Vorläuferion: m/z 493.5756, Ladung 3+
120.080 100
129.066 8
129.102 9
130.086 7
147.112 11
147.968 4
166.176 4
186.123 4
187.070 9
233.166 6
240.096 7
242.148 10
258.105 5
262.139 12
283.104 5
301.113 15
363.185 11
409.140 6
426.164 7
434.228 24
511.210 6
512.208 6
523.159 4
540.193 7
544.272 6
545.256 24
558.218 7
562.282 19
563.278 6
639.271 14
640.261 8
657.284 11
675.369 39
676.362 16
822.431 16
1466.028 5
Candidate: EQGENVFLQATDK (0.99)
Modified residues: none | Error: +0.1 ppm | Intensity explained: 82% | Bond coverage: 9 of 12 | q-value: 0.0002 | Protein's organism: Homo sapiens | Measured neutral mass: 1477.705 Da | Residues whose order the peaks leave open: E1-Q2, G3-N5
Ion assignments:
Imm-F: 120.08
y1-H2O: 129.10
y1-NH3: 130.09
y1: 147.11
int. GE: 187.07
b2-H2O: 240.10
int. LQ: 242.15
b2: 258.11
y2: 262.14
int. GEN-H2O: 283.10
int. GEN: 301.11
y3: 363.19
b4-H2O: 426.16
y4: 434.23
y5-H2O: 544.27
y5-NH3: 545.26
b5: 558.22
y5: 562.28
b6-H2O: 639.27
b6-NH3: 640.26
b6: 657.28
y6: 675.37
y7: 822.43

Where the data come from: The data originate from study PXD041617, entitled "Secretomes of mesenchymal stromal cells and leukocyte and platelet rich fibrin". The material is from Homo sapiens. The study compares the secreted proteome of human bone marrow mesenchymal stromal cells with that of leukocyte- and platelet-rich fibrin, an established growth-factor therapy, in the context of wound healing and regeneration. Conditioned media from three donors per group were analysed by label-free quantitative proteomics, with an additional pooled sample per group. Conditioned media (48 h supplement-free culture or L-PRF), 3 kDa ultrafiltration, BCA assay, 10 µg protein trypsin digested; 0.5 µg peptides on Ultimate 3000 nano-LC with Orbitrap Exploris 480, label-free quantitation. Sample details: material: L-PRF conditioned medium; extract: conditioned medium, 3 kDa ultrafiltration. For digestion, trypsin was used. Dissociation method: HCD.